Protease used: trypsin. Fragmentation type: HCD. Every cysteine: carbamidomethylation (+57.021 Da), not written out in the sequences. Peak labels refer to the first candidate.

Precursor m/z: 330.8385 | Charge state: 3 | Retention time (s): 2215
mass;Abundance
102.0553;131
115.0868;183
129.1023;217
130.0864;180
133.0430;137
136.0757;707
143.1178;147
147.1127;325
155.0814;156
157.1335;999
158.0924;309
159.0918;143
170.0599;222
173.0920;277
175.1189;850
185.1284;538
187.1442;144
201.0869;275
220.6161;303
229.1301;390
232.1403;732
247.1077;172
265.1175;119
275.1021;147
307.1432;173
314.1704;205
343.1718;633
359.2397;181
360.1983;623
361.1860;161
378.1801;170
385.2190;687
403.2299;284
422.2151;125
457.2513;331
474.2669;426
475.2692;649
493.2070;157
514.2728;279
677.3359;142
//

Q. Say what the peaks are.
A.
175.1189  y1
232.1403  y2
360.1983  y3
457.2513  y4
229.1301  y4^2+
514.2728  y5
677.3359  y6
185.1284  b2
314.1704  b3
158.0924  y1-NH3
343.1718  y3-NH3
220.6161  y4-NH3^2+
157.1335  a2
155.0814  int(GP)
173.0920  int(AE-CO)
201.0869  int(AE)
102.0553  E immonium
136.0757  Y immonium

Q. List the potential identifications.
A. LAEYGPQGR
ID confidence: confident

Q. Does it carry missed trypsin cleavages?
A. Zero.

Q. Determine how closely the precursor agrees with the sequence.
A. The expected m/z is 330.8383, making the error +0.6 ppm.

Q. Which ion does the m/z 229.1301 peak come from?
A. The identity of the m/z 229.1301 peak is y4^2+: the last 4 residues (PQGR), charge 2+.